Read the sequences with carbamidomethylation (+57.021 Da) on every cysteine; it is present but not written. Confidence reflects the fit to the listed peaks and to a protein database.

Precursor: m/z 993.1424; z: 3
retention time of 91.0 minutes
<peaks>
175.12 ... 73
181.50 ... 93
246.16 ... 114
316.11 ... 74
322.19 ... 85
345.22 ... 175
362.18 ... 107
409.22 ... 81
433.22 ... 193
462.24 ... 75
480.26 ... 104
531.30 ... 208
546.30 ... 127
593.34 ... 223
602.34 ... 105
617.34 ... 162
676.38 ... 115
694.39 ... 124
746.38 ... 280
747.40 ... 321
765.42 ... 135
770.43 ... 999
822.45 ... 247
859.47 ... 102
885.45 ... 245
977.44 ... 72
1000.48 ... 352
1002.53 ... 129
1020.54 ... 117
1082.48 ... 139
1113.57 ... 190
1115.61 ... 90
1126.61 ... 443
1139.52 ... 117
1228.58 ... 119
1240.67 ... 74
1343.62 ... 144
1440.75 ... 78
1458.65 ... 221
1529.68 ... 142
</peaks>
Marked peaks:
175.12 y1
246.16 y2
345.22 y3
531.30 y4
602.34 y5
770.43 y7
885.45 y8
1000.48 y9
1113.57 y10
1228.58 y11
1343.62 y12
1458.65 y13
1529.68 y14
322.19 b3
409.22 b4
480.26 b5
593.34 b6
694.39 b7
765.42 b8
822.45 b9
1020.54 b11
462.24 b5-H2O
676.38 b7-H2O
1002.53 b11-H2O
1115.61 b12-H2O
316.11 int GEE
Proposed sequence: AIHSALTAGPTLGEEADDDLDDPAAWVAR
Confidence in the match: near certain
Next best: none found
Modifications: none; Molecular formula: C128H197N35O47; Calculated mass: 2976.4101 Da; Intensity explained: 67%; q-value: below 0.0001; From protein: SART-1 family protein (TGME49_318140, A0A125YQG8); Organism: Toxoplasma gondii; Precursor neutral mass: 2976.405 Da

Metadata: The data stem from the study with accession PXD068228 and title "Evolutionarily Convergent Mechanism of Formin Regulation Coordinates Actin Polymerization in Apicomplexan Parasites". Organism: Toxoplasma gondii ME49. Sample conditions: strain: ME49; extract: in-gel tryptic digest. The proteins had been digested by trypsin. These spectra were measured on Orbitrap Eclipse.